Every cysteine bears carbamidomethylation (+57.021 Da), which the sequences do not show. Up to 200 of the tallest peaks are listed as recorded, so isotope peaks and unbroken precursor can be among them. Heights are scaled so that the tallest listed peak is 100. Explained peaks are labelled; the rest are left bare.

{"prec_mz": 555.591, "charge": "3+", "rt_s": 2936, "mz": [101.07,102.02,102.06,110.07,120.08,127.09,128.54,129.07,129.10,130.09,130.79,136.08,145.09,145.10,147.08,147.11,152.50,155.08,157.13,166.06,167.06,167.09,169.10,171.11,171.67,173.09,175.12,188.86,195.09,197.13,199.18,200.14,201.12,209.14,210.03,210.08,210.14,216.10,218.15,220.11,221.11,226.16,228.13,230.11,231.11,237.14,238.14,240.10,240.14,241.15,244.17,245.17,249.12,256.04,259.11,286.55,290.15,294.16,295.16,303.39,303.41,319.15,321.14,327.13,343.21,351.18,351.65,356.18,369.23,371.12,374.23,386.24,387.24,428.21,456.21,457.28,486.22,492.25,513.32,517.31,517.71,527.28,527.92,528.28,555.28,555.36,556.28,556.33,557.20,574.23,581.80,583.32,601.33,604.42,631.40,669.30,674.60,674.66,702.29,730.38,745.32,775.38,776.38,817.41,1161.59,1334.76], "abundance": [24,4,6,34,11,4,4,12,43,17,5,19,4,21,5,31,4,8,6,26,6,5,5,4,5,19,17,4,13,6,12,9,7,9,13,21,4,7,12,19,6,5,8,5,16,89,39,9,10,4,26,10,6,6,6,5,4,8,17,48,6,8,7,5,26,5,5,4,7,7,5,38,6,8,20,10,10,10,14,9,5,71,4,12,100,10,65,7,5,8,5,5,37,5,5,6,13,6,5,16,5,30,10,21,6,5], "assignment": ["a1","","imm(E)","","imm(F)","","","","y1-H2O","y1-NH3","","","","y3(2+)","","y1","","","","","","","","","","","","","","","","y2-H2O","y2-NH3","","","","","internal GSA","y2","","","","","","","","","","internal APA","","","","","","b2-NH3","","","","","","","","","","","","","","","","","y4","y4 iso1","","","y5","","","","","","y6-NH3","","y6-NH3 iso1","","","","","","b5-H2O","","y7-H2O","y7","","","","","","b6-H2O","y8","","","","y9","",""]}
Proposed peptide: QFNDSQQSEGSAPAAK - 0.99
Modifications: none; Chemical formula: C68H105N21O28; Intensity explained: 29%; Bond coverage: 8 of 15; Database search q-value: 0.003; Source protein: UPF0389 protein CG9231 (CG9231, Q9VW12); Order not fixed by the main ion series: Q1-Q7, G10-S11

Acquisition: Origin (species): Drosophila melanogaster. Cleavage enzyme: trypsin. How were the ions fragmented? By HCD.